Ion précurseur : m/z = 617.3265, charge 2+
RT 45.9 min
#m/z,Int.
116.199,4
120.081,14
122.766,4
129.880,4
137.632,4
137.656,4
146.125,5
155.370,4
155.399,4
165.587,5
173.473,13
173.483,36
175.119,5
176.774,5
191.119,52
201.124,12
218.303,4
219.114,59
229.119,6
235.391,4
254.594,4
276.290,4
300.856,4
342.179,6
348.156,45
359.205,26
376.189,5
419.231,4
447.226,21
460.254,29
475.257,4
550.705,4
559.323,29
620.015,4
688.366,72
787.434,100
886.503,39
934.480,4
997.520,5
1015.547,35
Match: AFEVVEVTPSR
P(correct): 0.99
Elemental formula: C55H88N14O18
Calculated monoisotopic mass: 1232.6401 Da
Mass error: -1.3 ppm
Explained intensity: 81%
Species: Nitratidesulfovibrio vulgaris
Fragment ions: immonium F 120.081, y1 175.119, a2 191.119, int(VT) 201.124, b2 219.114, int(EV) 229.119, y3-NH3 342.179, b3 348.156, y3 359.205, int(FEV) 376.189, a4 419.231, b4 447.226, y4 460.254, int(FEVV) 475.257, y5 559.323, y6 688.366, y7 787.434, y8 886.503, y9 1015.547

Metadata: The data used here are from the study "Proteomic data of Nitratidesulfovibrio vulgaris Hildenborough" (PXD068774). The sample comes from Nitratidesulfovibrio vulgaris str. Hildenborough. Sample details: strain: Hildenborough DSM 644; material: whole cell pellet; treatment: no sulfamethoxazole; dose: 0 µM; medium: hydrogen, acetate, sulfate; time: day 31, late stationary phase; extract: tryptic digest of crude extract. Proteolysis was carried out with trypsin. Instrument: Orbitrap Fusion (fragmentation by HCD).